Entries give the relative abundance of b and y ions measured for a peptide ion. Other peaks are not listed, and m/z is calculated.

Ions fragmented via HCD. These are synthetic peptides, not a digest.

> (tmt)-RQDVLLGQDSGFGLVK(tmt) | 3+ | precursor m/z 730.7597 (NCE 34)
315.182/50% <b3++>
364.716/13% <b4++>
376.276/63% <y1+>
386.271/3% <b1+>
421.258/24% <b5++>
475.344/66% <y2+>
477.800/24% <b6++>
506.311/11% <b7++>
570.340/23% <b8++>
588.428/19% <y3+>
618.843/3% <y10++>
627.854/100% <b9++>
629.357/13% <b3+>
645.450/81% <y4+>
671.370/23% <b10++>
699.881/48% <b11++>
728.425/8% <b4+>
773.415/27% <b12++>
792.518/15% <y5+>
801.925/35% <b13++>
841.509/11% <b5+>
849.540/19% <y6+>
858.468/15% <b14++>
908.002/5% <b15++>
936.572/24% <y7+>
954.593/8% <b6+>
1011.615/5% <b7+>
1051.599/10% <y8+>
1236.679/5% <y10+>
1254.700/3% <b9+>
1398.754/3% <b11+>

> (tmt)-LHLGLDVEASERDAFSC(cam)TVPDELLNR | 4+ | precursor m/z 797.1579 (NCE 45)
175.119/33% <y1+>
240.660/19% <b2++>
289.162/8% <y2+>
297.202/10% <b3++>
325.713/39% <b4++>
343.254/54% <b1+>
382.255/7% <b5++>
402.246/10% <y3+>
428.730/3% <y7++>
439.768/75% <b6++>
480.313/100% <b2+>
489.303/4% <b7++>
515.330/22% <y4+>
553.824/5% <b8++>
555.632/2% <b13+++>
589.343/3% <b9++>
593.397/18% <b3+>
644.373/52% <y5+>
650.419/24% <b4+>
759.400/24% <y6+>
763.503/6% <b5+>
775.430/1% <b12++>
832.944/12% <b13++>
856.452/71% <y7+>
868.462/4% <b14++>
878.530/23% <b6+>
941.997/4% <b15++>
955.521/5% <y8+>
977.598/2% <b7+>
1056.568/5% <y9+>
1106.641/4% <b8+>
1177.678/2% <b9+>
1216.599/2% <y10+>
1303.631/2% <y11+>
1521.737/1% <y13+>

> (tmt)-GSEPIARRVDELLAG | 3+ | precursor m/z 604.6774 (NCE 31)
147.076/13% <y2+>
260.160/3% <y3+>
374.224/3% <b2+>
502.287/3% <y5+>
503.266/58% <b3+>
548.825/8% <b8++>
600.319/3% <b4+>
655.383/100% <y12++>
655.873/92% <b10++>
720.394/5% <b11++>
776.936/5% <b12++>
833.478/3% <b13++>

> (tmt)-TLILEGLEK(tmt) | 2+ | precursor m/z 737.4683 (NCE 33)
331.218/48% <b1+>
376.276/52% <y1+>
444.302/82% <b2+>
505.318/28% <y2+>
557.386/100% <b3+>
618.402/12% <y3+>
670.470/52% <b4+>
675.424/86% <y4+>
799.513/62% <b5+>
804.466/68% <y5+>
856.534/21% <b6+>
917.551/91% <y6+>
969.618/20% <b7+>
1030.635/44% <y7+>
1098.661/29% <b8+>
1143.719/34% <y8+>

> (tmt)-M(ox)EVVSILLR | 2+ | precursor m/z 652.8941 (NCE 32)
175.119/100% <y1+>
288.203/6% <y2+>
377.206/12% <b1+>
401.287/5% <y3+>
506.248/11% <b2+>
514.371/7% <y4+>
601.403/13% <y5+>
605.317/11% <b3+>
700.472/18% <y6+>
704.385/12% <b4+>
791.417/17% <b5+>
799.540/27% <y7+>
904.501/24% <b6+>
928.583/30% <y8+>
1017.585/22% <b7+>
1130.669/11% <b8+>

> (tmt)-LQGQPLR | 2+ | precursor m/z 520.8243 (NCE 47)
175.119/100% <y1+>
288.203/2% <y2+>
343.254/40% <b1+>
385.256/23% <y3+>
471.313/40% <b2+>
513.314/3% <y4+>
528.334/37% <b3+>
570.336/10% <y5+>
656.393/50% <b4+>
698.394/8% <y6+>
753.446/1% <b5+>

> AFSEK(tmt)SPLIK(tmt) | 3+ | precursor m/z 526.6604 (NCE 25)
219.113/23% <b2+>
245.184/1% <y2++>
301.726/1% <y3++>
306.145/7% <b3+>
350.252/59% <y4++>
376.276/55% <y1+>
393.768/8% <y5++>
396.726/8% <b5++>
440.242/13% <b6++>
488.769/6% <b7++>
489.360/69% <y2+>
545.311/19% <b8++>
572.397/21% <y6++>
601.853/6% <b9++>
602.444/14% <y3+>
636.918/10% <y7++>
680.434/55% <y8++>
699.497/100% <y4+>
786.529/23% <y5+>
792.445/10% <b5+>
879.477/32% <b6+>
1089.614/2% <b8+>